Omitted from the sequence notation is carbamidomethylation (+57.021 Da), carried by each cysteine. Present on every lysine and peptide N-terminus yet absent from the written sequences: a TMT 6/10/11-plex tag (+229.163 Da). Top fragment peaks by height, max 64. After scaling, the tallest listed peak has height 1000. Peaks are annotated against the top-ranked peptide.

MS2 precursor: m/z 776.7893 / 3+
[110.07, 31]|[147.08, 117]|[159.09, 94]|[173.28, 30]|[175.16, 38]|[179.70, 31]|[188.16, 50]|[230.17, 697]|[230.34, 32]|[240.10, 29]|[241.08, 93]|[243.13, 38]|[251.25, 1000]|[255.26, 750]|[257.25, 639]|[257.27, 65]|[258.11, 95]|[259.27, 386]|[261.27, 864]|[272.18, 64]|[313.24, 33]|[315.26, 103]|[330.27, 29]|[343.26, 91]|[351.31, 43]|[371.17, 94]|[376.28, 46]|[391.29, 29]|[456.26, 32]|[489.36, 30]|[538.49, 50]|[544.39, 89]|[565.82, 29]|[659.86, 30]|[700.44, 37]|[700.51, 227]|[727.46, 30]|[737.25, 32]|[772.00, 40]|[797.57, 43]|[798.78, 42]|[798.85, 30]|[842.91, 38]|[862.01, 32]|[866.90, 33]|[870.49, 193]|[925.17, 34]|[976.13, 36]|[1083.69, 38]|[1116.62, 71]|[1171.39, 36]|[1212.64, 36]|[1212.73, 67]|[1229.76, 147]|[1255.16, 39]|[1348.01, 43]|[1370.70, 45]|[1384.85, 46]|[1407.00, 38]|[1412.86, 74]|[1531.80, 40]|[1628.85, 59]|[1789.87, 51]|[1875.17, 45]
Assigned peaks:
147.08 y1
1116.62 y7
1531.80 y11
1628.85 y12
343.26 b1
700.51 b2
797.57 b3
1083.69 b6
1212.73 b7
258.11 y2-H2O
315.26 a1
159.09 imm(W)
230.17 intact tag
First choice: LKPANTEKPSWIEQ (0.90)
Elemental formula: C98[13C]12H177N22[15N]3O29
Calculated mass: 2327.3458 Da
Error: +0.1 ppm
Matched intensity: 23%
Bonds covered: 6 of 13
Protein match: Arfaptin (MGAL_10B009913, A0A8B6EKJ7)
Protein positions: 337-350
Protein's organism: Mytilus galloprovincialis

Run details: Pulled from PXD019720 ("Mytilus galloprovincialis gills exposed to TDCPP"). Source organism: Mytilus galloprovincialis. Recorded for this sample: run type: fraction series; material: gills; mixed conditions: control, solvent control (acetone) and TDCPP 10 µg/L at 7 and 28 days; extract: high pH reversed-phase peptide fraction; fraction: fraction 6. Protease: trypsin. The experiment used LTQ Orbitrap Elite as its mass spectrometer.